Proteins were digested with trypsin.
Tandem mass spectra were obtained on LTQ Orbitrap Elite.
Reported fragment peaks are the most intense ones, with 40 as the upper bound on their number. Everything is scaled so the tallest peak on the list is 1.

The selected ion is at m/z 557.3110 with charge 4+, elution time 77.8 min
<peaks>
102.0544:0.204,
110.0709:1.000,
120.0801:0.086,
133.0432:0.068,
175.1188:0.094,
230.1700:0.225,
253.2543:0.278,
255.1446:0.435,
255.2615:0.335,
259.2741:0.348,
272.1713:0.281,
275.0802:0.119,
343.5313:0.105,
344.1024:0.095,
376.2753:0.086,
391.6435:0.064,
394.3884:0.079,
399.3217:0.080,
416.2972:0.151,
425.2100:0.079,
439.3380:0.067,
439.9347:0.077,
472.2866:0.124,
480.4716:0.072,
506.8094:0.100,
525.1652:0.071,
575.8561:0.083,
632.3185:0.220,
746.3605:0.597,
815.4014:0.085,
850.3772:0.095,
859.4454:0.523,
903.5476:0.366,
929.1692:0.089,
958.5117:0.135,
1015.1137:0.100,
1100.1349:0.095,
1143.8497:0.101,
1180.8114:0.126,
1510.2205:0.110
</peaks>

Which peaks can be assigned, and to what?
- y1, 175.12
- y2, 272.17
- y4, 472.29
- y5, 632.32
- y6, 746.36
- y7, 859.45
- y8, 958.51
- b4, 903.55
- y2-NH3, 255.14
- int NC(cam), 275.08
- imm E, 102.05
- imm H, 110.07
- imm C(cam), 133.04
- tag ion, 230.17

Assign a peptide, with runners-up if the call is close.
(tmt)-K(tmt)MANHEVVINC(cam)SIPR
Certainty: very high